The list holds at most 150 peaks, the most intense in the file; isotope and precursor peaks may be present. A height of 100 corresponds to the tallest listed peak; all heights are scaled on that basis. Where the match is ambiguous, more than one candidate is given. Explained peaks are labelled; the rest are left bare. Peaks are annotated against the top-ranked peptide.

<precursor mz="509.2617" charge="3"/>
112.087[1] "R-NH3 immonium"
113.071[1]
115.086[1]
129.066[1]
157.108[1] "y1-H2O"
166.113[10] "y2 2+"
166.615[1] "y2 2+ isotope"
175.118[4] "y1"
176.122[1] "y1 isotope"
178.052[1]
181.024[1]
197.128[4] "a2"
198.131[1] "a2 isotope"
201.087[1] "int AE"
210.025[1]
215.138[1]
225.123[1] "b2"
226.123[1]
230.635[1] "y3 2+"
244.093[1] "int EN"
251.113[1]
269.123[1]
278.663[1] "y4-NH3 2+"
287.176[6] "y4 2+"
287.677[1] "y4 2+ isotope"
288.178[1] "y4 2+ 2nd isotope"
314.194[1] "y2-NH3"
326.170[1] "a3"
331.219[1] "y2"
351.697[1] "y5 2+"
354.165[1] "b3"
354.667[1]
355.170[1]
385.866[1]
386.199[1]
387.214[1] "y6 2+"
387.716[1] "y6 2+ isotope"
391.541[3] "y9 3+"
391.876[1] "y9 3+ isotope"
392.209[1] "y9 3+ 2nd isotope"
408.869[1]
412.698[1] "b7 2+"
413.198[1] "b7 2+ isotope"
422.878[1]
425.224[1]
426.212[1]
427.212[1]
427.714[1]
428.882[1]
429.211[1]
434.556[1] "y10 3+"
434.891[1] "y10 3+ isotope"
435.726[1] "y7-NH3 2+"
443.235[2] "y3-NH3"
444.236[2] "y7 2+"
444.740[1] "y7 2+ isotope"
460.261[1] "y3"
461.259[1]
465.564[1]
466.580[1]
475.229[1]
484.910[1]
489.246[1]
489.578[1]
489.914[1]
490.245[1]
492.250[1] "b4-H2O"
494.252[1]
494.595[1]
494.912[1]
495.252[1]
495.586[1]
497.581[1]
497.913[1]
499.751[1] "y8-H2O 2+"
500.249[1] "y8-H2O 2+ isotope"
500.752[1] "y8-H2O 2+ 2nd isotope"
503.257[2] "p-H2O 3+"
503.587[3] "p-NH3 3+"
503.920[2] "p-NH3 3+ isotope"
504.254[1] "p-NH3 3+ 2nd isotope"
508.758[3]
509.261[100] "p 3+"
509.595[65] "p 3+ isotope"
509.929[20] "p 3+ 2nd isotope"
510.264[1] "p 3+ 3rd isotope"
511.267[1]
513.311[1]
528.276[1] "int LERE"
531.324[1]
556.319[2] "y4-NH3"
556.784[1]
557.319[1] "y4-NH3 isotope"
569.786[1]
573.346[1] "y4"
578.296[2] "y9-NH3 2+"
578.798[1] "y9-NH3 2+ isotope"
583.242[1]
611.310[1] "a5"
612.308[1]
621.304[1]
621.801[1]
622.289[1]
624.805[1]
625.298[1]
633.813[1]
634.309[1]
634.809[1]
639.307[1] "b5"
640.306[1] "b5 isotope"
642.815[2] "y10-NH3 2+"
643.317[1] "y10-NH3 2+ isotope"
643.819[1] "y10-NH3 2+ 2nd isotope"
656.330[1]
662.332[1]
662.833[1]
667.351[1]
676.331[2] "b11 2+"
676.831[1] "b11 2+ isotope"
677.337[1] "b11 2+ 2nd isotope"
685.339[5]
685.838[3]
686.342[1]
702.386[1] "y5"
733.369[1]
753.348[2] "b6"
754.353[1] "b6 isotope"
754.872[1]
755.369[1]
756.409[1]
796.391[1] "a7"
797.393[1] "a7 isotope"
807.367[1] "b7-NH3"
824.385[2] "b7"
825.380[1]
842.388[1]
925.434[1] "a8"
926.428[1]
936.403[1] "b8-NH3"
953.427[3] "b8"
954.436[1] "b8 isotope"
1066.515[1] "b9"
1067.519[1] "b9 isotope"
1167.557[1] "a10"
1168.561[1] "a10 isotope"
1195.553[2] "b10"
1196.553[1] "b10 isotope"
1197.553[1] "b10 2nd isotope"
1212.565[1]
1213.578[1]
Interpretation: (-17.03)-QLERENAELERR [confident]
Calculated mass: 1524.7645 Da
Bond coverage: 9 of 11
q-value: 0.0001
Measured neutral mass: 1524.763 Da

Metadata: Organisms in this study: Homo sapiens and Mus musculus. Proteins were proteolysed with trypsin. Acquisition instrument: Q Exactive.